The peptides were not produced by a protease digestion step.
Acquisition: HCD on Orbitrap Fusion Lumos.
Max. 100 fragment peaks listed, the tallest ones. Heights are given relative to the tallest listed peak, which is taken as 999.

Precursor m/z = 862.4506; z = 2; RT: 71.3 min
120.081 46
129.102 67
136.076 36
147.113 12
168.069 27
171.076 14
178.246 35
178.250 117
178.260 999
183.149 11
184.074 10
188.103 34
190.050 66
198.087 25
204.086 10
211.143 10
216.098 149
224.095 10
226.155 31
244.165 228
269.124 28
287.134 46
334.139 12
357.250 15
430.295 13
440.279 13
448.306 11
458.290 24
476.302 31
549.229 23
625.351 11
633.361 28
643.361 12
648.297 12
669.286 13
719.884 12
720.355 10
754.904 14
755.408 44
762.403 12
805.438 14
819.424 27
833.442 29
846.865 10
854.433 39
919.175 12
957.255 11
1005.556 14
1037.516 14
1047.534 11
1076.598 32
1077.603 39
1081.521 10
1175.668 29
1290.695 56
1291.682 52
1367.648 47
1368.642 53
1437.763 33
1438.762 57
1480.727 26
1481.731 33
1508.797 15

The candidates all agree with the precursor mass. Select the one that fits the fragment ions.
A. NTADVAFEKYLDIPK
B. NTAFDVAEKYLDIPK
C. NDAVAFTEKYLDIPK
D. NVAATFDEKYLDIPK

It's B: NTAFDVAEKYLDIPK. Matched b and y ion counts: 12 for A, 16 for B, 7 for C and 7 for D.

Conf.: 99%
Fragment ions:
  244.165 y2
  216.098 b2
  129.102 y1-H2O
  1438.762 y12 isotope
  1290.695 y11
  1368.642 b12 isotope
  1367.648 b12
  287.134 b3
  120.081 Imm-F
  1077.603 y9 isotope
  136.076 Imm-Y
  188.103 a2
  1437.763 y12
  1481.731 b13 isotope
  1076.598 y9
  226.155 y2-H2O
  1175.668 y10
  269.124 b3-H2O
  1480.727 b13
  198.087 b2-H2O
  549.229 b5
  357.250 y3
  1508.797 y13
  1005.556 y8
  754.904 y13(2+)
  147.113 y1
  648.297 b6
  334.139 internal-AFD